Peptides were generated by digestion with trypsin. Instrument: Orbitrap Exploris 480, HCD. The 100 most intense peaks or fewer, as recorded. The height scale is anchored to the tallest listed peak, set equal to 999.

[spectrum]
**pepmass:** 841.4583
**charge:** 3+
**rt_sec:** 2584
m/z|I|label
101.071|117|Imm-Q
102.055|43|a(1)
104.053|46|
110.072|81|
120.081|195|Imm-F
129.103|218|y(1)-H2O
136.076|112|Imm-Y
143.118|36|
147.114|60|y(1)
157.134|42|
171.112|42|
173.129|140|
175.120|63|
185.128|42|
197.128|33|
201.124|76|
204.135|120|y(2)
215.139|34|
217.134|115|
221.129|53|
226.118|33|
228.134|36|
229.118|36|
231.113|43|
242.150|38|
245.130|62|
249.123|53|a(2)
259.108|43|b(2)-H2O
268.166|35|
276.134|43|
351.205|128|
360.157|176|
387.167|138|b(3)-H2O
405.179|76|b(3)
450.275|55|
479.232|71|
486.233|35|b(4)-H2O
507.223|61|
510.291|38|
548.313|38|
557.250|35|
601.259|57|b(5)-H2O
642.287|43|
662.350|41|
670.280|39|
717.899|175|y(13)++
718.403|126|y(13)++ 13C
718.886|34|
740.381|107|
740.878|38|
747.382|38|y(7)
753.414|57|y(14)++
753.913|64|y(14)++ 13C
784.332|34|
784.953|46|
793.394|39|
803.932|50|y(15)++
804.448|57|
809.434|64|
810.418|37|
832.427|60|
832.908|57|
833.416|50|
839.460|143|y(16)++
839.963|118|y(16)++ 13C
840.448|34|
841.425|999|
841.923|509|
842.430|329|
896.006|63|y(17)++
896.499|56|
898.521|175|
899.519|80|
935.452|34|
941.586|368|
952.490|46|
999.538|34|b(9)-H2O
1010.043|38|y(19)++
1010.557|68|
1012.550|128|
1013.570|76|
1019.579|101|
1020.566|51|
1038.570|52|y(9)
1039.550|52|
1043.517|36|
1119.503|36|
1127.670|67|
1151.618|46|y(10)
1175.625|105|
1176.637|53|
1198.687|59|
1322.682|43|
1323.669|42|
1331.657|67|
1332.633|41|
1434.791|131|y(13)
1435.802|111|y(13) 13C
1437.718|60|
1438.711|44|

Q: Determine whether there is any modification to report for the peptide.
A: No reportable modification.

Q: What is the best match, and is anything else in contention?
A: EFQVDLIATAPSVIYKVETVDGK - very strong

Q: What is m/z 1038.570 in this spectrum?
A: You are looking at y(9) at m/z 1038.570, which corresponds to the last 9 residues (YKVETVDGK), charge 1+.

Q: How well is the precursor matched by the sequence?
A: Calculated m/z: 841.4511; error: +8.5 ppm.